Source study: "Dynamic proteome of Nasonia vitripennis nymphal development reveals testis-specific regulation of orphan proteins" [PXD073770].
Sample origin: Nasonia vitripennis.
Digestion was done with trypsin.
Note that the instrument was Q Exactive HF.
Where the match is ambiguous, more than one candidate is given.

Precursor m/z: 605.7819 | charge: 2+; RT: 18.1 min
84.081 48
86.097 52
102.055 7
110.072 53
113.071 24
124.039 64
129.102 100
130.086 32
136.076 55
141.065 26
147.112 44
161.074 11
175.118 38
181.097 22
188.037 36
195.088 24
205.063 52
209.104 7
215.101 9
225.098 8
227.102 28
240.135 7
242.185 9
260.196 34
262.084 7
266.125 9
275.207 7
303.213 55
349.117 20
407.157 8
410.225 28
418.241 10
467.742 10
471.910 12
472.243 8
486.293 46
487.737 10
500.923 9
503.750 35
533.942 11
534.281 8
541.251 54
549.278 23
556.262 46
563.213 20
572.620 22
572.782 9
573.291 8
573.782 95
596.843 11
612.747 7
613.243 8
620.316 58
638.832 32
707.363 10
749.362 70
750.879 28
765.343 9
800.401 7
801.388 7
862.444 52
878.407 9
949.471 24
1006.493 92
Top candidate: GM[+15.9949]GSIEAMDRK
Estimated confidence: 0.99
Mods: oxidation on M2
Elemental formula: C47H83N15O18S2
Bond coverage: 9 of 10
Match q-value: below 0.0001
Protein match: Inosine-5'-monophosphate dehydrogenase (A0A7M7T9R4)
Position in protein: 419-429
Organism: Nasonia vitripennis
Precursor neutral mass: 1209.549 Da
Ions assigned:
147.112	y1
303.213	y2
418.241	y3
549.278	y4
620.316	y5
749.362	y6
862.444	y7
949.471	y8
1006.493	y9
503.750	y9++
205.063	b2
262.084	b3
349.117	b4
129.102	y1-H2O
130.086	y1-NH3
141.065	b2-CH4SO
573.782	prec-CH4SO++
84.081	immonium K-NH3
86.097	immonium L/I
102.055	immonium E